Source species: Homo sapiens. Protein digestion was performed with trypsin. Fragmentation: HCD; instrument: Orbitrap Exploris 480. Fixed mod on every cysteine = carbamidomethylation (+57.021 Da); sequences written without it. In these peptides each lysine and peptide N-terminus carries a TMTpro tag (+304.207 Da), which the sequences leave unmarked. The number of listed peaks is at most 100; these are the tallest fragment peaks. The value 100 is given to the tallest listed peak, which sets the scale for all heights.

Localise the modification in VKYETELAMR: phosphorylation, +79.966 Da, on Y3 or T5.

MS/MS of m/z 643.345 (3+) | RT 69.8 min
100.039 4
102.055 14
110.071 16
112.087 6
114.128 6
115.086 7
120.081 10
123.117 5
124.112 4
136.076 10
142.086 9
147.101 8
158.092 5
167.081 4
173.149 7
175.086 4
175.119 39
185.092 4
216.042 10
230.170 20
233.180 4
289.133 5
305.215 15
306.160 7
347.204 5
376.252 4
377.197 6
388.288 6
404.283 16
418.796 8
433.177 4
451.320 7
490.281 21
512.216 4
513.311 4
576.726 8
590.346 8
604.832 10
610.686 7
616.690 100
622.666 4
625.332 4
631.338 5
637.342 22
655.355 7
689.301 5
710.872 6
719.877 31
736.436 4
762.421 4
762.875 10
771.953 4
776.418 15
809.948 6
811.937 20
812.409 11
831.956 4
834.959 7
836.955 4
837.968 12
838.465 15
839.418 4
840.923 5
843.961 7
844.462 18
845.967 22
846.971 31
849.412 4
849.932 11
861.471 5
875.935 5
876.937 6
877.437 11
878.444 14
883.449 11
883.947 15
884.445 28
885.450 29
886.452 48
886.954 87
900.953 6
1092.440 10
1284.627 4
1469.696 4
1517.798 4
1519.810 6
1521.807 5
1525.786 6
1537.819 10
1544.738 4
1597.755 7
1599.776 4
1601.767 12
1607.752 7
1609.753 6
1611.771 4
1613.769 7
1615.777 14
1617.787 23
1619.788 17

Y3 is the modified position, so the peptide reads VKY[Phospho]ETELAMR. Localization to Y3 is in line with b4^2+ at 604.832 and y7 at 849.412; localization to T5 is not.

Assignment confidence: confident, 99%
Peak identities:
102.06  imm(E)
112.09  imm(R-NH3)
136.08  imm(Y)
158.09  y1-NH3
175.12  y1
216.04  imm(Y(ph))
289.13  y2-NH3
305.22  tag ion
306.16  y2
377.20  y3
404.28  b1
418.80  b2^2+
490.28  y4
604.83  b4^2+
610.69  precursor-H3PO4^3+
637.34  precursor-H2O^3+
655.36  b5^2+
710.87  b6-H2O^2+
719.88  b6^2+
762.88  y9^2+
776.42  b7^2+
811.94  b8^2+
849.41  y7
1092.44  y8